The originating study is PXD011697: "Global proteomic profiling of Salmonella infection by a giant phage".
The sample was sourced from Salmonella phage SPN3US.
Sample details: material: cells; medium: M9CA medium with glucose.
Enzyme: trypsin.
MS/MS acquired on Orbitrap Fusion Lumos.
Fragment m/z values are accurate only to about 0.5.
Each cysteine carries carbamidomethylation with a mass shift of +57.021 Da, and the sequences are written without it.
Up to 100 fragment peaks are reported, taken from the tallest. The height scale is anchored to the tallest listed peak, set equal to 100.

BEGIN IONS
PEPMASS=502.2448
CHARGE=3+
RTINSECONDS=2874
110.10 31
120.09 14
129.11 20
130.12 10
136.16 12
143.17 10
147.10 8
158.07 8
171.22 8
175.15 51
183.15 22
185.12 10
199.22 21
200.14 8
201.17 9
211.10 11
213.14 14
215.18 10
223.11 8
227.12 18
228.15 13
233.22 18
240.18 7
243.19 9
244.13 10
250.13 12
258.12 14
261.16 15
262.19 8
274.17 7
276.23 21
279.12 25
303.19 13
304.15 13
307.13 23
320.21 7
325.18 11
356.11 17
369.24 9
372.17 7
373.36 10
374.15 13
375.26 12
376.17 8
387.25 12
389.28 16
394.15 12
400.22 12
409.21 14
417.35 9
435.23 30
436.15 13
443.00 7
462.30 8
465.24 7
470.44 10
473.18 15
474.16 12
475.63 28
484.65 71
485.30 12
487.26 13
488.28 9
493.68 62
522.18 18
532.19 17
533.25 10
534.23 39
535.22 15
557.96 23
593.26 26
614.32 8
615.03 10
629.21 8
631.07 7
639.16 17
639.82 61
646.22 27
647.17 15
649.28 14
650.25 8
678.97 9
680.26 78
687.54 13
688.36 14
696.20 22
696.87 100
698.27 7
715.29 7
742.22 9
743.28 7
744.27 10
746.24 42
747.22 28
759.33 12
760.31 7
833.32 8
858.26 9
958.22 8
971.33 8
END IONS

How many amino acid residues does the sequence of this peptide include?
It has 12 residues.

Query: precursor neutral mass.
It is 1503.713 Da, since (m/z − 1.00728) × 3 gives that value.

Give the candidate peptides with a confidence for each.
LNYRPDPDVMER - confident, 99%

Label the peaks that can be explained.
136.16 imm Y | 158.07 y1-NH3 | 175.15 y1 | 274.17 b4^2 | 374.15 b3-NH3 or y6^2 | 435.23 y3 | 534.23 y4 | 535.22 y4 13C | 557.96 y9^2 | 649.28 y5 | 746.24 y6 | 759.33 b6 | 760.31 b6 13C | 971.33 b8

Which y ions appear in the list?
y1, y3, y4, y5, y6 and y9.

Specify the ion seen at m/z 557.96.
m/z 557.96 corresponds to y9^2, i.e. the last 9 residues (RPDPDVMER), charge 2+.

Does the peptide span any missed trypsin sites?
There are none.